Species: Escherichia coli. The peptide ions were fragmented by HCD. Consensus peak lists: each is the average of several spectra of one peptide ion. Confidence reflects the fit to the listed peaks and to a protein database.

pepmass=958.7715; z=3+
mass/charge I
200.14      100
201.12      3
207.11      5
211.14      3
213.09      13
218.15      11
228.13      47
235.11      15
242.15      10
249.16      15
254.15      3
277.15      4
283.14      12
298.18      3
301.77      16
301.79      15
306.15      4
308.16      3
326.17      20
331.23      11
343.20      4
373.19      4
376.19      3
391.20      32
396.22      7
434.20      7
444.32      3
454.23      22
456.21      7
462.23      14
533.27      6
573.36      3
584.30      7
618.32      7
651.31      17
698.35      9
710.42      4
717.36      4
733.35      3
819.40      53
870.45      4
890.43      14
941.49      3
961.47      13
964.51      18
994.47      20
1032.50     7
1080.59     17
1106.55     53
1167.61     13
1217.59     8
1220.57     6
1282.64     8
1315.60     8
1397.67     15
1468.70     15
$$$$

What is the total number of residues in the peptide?
It contains 26 residues.

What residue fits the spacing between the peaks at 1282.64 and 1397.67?
The match is aspartate (D): gap 115.03, residue mass 115.03.

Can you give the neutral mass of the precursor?
The neutral mass is 2873.293 Da, from (m/z − 1.00728) × 3.

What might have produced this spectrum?
NIYAAQASDGDNWADDSPLC(cam)HEILAK
P(correct): 99%

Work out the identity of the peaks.
a2: 200.14
b8: 819.40
b2: 228.13
b3: 391.20
y9: 1080.59
int. IY-28: 249.16
y12: 1397.67
int. YA: 235.11
y13: 1468.70
b4: 462.23
y10: 1167.61
y3: 331.23
y2: 218.15
y11: 1282.64
int. YAAQ: 434.20
b5: 533.27
int. YA-28: 207.11
y7: 870.45
int. IY: 277.15
y6: 710.42
b3-18: 373.19
int. YAA: 306.15
int. PL: 211.14
y2-17: 201.12
y4: 444.32
int. SPL: 298.18
y5: 573.36

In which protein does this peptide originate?
UPF0229 protein YeaH (yeaH, P76235), residues 338 to 363.